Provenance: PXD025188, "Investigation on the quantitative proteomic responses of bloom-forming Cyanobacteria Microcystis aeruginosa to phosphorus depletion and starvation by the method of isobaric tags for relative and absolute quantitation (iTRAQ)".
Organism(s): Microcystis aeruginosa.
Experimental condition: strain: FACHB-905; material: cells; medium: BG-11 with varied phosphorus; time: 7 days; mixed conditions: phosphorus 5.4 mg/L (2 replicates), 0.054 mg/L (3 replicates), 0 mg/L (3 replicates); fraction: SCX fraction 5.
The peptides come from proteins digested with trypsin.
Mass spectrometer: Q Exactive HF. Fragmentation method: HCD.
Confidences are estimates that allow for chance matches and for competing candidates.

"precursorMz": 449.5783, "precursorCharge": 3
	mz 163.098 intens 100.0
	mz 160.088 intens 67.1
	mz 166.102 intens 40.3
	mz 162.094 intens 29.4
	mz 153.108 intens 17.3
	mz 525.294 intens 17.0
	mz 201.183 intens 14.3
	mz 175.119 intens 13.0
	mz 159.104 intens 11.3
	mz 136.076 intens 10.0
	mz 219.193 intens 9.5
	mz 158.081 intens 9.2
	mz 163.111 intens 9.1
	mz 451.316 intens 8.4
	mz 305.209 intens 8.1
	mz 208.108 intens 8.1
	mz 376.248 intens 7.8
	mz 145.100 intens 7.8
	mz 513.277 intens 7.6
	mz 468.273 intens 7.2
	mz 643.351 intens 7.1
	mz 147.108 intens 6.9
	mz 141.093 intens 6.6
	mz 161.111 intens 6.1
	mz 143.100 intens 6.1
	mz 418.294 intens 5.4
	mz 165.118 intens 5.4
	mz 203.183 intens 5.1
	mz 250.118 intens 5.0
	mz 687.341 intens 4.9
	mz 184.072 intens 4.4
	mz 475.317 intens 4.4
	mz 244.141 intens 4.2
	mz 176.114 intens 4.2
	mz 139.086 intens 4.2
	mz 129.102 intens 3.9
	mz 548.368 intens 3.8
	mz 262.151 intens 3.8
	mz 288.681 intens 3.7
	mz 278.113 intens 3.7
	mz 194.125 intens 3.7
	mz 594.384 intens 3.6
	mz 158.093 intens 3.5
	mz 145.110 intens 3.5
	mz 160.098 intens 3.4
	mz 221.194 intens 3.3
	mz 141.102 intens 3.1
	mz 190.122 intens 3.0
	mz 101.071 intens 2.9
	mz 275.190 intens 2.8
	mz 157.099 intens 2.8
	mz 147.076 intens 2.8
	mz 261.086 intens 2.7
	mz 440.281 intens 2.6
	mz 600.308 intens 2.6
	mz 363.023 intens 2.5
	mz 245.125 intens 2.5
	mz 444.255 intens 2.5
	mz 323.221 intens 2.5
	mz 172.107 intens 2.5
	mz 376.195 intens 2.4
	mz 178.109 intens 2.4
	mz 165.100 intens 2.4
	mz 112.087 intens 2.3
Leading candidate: [iTRAQ8plex]-YGVSSSTVSR
Conf.: 90%
Molecular formula: C50[13C]7H95N16[15N]O20
Error: -1.0 ppm
Cleavages seen: 4 of 9
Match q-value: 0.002
Marked peaks:
112.087,Imm-R-NH3
136.076,Imm-Y
158.093,y1-NH3+
172.107,y3-H2O++
175.119,y1+
244.141,y2-H2O+
245.125,y2-NH3+
262.151,y2+
440.281,a1+
444.255,y4-H2O+
468.273,b1+
525.294,b2+